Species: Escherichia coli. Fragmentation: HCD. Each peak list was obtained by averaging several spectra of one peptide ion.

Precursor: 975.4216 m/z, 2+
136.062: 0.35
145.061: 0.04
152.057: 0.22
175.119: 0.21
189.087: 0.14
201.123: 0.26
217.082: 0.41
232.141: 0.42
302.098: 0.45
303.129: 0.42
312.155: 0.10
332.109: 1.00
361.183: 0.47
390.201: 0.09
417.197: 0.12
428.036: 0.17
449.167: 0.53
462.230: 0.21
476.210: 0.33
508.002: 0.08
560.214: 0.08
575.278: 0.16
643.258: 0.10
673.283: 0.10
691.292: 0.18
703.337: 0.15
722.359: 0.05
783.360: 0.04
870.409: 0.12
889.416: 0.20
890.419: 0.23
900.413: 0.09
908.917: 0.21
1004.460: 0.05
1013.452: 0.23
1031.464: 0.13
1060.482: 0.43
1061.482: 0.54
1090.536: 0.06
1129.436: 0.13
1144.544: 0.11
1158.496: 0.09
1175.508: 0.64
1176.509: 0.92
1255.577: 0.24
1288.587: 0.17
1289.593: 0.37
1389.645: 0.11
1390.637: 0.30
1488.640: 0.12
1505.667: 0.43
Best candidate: SEDIDTIDGN[+0.9840]WQVDEGR (prob. 99%)
PTMs: deamidation on N10; Theoretical neutral mass: 1948.8286 Da; Residues the ladder does not order: S1-E2, I4-N10
Peak identities: y1 175.119, a2 189.087, b2 217.082, y2 232.141, internal-DEG 302.098, b3 332.109, y3 361.183, y4 476.210, y5 575.278, b6-H2O 643.258, y6 703.337, y7 889.416